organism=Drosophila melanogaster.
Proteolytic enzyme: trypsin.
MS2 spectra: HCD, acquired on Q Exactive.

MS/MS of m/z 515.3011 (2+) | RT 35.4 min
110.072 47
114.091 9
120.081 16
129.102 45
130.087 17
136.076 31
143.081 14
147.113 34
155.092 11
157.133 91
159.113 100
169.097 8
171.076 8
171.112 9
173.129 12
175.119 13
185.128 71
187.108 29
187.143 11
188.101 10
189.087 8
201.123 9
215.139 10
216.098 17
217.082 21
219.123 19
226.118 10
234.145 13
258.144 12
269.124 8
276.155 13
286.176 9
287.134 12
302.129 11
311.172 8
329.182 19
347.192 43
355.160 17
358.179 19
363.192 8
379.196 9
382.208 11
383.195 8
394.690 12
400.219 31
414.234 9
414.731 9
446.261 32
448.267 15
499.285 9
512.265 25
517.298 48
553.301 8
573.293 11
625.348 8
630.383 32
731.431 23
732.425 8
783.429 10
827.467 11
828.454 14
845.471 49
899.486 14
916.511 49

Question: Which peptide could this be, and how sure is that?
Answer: IANTLAVAEK - 99%

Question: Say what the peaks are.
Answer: 129.10 = y1-H2O, 130.09 = y1-NH3, 147.11 = y1, 157.13 = a2, 171.11 = AV internal, 185.13 = b2, 187.14 = TL-CO internal, 188.10 = NT-CO internal, 215.14 = TL internal, 216.10 = NT internal, 258.14 = y2-H2O, 269.12 = ANT-H2O internal, 276.16 = y2, 286.18 = TLA internal, 287.13 = ANT internal, 329.18 = y3-H2O, 347.19 = y3, 382.21 = b4-H2O, 383.20 = b4-NH3, 400.22 = b4, 414.23 = y8-H2O++, 414.73 = y8-NH3++, 446.26 = y4, 499.29 = y5-H2O, 517.30 = y5, 630.38 = y6, 731.43 = y7, 827.47 = y8-H2O, 828.45 = y8-NH3, 845.47 = y8, 899.49 = y9-NH3, 916.51 = y9